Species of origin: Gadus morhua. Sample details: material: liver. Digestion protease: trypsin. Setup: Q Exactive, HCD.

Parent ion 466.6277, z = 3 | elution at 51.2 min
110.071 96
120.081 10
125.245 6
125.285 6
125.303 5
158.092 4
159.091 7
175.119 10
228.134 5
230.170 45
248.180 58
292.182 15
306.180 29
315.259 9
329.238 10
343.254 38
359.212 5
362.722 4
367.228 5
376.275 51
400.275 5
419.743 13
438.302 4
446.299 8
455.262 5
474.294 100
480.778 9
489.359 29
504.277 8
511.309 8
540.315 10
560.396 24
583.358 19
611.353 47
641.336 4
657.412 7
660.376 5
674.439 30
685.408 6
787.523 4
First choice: (+229.16)-LMHLNALK(+229.16) (99%)
PTMs: a TMT 6/10/11-plex tag on the N-terminus and a TMT 6/10/11-plex tag on K8 | Chemical formula: C58[13C]8H114N14[15N]2O14S | Calculated mass: 1396.8630 Da | Precursor mass error: -1.3 ppm | Bond coverage: 7 of 7 | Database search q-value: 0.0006 | Residues the ladder does not order: none
Assigned peaks:
* 110.071 = imm H
* 228.134 = int(LN)
* 230.170 = intact tag
* 306.180 = b3(2+)
* 315.259 = a1
* 343.254 = b1
* 362.722 = b4(2+)
* 376.275 = y1
* 419.743 = b5(2+)
* 446.299 = a2
* 455.262 = b6(2+)
* 474.294 = b2
* 489.359 = y2
* 560.396 = y3
* 583.358 = a3
* 611.353 = b3
* 657.412 = y4-NH3
* 674.439 = y4
* 787.523 = y5